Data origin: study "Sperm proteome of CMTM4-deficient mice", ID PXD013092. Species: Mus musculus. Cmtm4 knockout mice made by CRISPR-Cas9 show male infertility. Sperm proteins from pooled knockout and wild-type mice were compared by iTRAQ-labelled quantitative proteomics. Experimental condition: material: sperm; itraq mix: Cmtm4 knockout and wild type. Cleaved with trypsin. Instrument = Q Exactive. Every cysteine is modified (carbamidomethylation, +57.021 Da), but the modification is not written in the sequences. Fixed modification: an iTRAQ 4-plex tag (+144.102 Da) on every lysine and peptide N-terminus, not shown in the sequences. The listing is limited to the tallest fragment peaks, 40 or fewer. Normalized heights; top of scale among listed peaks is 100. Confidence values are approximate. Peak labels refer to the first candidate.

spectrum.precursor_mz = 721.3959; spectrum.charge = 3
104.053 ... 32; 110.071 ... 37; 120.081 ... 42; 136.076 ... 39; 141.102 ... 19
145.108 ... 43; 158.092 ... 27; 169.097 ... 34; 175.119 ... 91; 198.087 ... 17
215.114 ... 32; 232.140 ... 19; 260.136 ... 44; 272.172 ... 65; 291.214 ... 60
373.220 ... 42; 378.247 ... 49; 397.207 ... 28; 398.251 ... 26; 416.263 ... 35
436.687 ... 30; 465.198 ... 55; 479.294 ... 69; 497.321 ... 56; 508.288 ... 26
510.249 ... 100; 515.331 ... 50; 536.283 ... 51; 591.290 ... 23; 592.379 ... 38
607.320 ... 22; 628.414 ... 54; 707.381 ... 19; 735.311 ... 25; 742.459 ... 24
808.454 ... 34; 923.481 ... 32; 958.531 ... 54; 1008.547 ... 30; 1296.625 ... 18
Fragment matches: y1+ +K = 291.21; y2+ +S = 378.25; y3+ +T = 479.29; y4+ +L = 592.38; y6+ +SE = 808.45; y7+ +D = 923.48; b3+ +LAS = 416.26; b4+ +V = 515.33; b5+ +L = 628.41; b6+ +N = 742.46; b8+ +TD = 958.53; b3-H2O+ = 398.25; b4-H2O+ = 497.32; internal-DPAL = 397.21; whole tag = 145.11
Peptide candidates:
1. LASVLNTDPALDSELTSK (almost certain, 99%)
Modifications: only the fixed ones | Formula: C88[13C]6H160N22[15N]2O33 | Calculated mass: 2161.1722 Da | Precursor error: -2.9 ppm | Intensity explained: 41% | Bonds covered: 11 of 17 | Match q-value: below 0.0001 | Observed mass: 2161.166 Da | Order taken from the database: L1-S3, T7-D8, P9-L11, S13-E14